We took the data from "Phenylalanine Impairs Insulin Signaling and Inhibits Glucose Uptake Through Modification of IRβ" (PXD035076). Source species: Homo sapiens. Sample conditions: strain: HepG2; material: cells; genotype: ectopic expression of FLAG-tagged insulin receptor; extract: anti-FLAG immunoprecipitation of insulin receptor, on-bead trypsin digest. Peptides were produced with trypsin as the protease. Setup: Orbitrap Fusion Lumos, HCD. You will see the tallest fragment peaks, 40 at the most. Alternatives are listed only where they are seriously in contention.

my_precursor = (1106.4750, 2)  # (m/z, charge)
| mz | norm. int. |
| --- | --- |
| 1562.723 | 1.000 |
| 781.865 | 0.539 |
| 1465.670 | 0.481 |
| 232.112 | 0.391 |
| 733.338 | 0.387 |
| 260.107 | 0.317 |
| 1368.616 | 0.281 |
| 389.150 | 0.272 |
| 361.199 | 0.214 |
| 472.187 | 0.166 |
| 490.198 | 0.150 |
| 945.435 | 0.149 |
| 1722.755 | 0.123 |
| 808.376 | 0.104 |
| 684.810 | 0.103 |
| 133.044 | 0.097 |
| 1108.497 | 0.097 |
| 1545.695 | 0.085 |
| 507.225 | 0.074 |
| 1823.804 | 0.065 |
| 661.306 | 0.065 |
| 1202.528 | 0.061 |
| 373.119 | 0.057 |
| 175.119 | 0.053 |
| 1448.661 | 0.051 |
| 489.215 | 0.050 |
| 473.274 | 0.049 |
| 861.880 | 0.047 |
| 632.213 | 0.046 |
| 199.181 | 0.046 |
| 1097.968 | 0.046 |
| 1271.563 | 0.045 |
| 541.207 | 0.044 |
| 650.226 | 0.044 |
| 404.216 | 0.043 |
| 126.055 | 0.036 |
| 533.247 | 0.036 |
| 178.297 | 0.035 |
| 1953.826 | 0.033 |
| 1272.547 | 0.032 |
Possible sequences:
1. C[+57.0215]VETC[+57.0215]PPPYYHFQD[+57.0215]WR, probability 90%
Modifications: carbamidomethylation on C1, carbamidomethylation on C5 and carbamidomethylation on D14
Chemical formula: C100H134N26O28S2
Calculated monoisotopic mass: 2210.9302 Da
Precursor error: +2.4 ppm
Neutral mass: 2210.935 Da
Order not fixed by the main ion series: C1-V2
Marked peaks: a1 (133.044); y1 (175.119); a2 (232.112); b2 (260.107); y2 (361.199); b3 (389.150); b4-18 (472.187); b4 (490.198); y3 (533.247); b5-18 (632.213); b5 (650.226); y4 (661.306); y9(2+) (684.810); y10(2+) (733.338); y11(2+) (781.865); y5 (808.376); y12(2+) (861.880); y6 (945.435); prec-17(2+) (1097.968); y7 (1108.497); y8 (1271.563); y9 (1368.616); y10 (1465.670); y11-17 (1545.695); y11 (1562.723); y12 (1722.755); y13 (1823.804)